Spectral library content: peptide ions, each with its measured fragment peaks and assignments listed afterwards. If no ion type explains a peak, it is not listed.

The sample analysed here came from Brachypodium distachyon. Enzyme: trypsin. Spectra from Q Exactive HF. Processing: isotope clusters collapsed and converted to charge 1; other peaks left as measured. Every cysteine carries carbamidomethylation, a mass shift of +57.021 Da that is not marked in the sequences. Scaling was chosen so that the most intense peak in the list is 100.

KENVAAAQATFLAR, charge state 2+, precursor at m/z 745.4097
- 175.1190, 19.7 <y1>
- 186.1238, 5.7 <NV-CO internal>
- 214.1197, 6.9 <NV internal>
- 240.1344, 22.2 <b2-H2O>
- 244.0942, 4.5 <EN internal>
- 246.1558, 4.1 <y2>
- 258.1449, 10.3 <b2>
- 285.1569, 4.2 <NVA internal>
- 343.1624, 6.2 <ENV internal>
- 355.1620, 9.7 <b3-NH3>
- 372.1892, 8.0 <b3>
- 443.2636, 19.0 <a4>
- 454.2341, 6.7 <b4-NH3>
- 471.2568, 12.8 <b4>
- 514.2999, 7.6 <a5>
- 542.2966, 9.5 <b5>
- 607.3515, 8.2 <y5>
- 613.3296, 6.7 <b6>
- 678.3934, 16.3 <y6>
- 736.9015, 3.9 <p-NH3²⁺>
- 806.4526, 22.9 <y7>
- 877.4901, 38.9 <y8>
- 948.5269, 56.8 <y9>
- 1019.5644, 100.0 <y10>
- 1118.6320, 22.0 <y11>
- 1232.6740, 33.5 <y12>
- 1361.7183, 11.4 <y13>
- 1362.7303, 14.1 <y13 M+1>
Confidence in the match: very high

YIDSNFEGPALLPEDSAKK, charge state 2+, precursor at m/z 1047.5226
- 120.0812, 3.0 <immonium F>
- 129.1023, 15.0 <y1-H2O>
- 130.0864, 3.2 <y1-NH3>
- 136.0757, 15.6 <immonium Y>
- 147.1126, 6.6 <y1>
- 202.0822, 2.3 <SN internal>
- 227.1030, 2.7 <PE internal>
- 249.1596, 22.2 <a2>
- 275.2084, 4.1 <y2>
- 277.1539, 9.9 <b2>
- 317.1096, 5.7 <DSN internal>
- 334.1391, 2.2 <FEG internal>
- 342.1295, 2.8 <PED internal>
- 392.1813, 10.7 <b3>
- 433.2766, 11.7 <y4>
- 464.1762, 5.2 <DSNF internal>
- 479.2152, 3.7 <b4>
- 500.2000, 3.6 <PEDSA internal>
- 548.3064, 3.8 <y5>
- 576.2281, 3.5 <b5-NH3>
- 628.2939, 7.5 <PEDSAK internal>
- 723.3010, 2.3 <b6-NH3>
- 740.3298, 7.4 <b6>
- 756.3889, 4.7 <y7-H2O>
- 774.3987, 100.0 <y7>
- 887.4835, 31.4 <y8>
- 1000.5630, 6.9 <y9>
- 1039.0183, 2.3 <p-NH3²⁺>
- 1168.6558, 25.5 <y11>
- 1225.6783, 60.2 <y12>
- 1320.6461, 2.2 <b12>
- 1336.7072, 3.3 <y13-H2O>
- 1354.7209, 27.6 <y13>
- 1501.7844, 10.8 <y14>
- 1817.8912, 4.3 <y17>
Confidence in the match: very high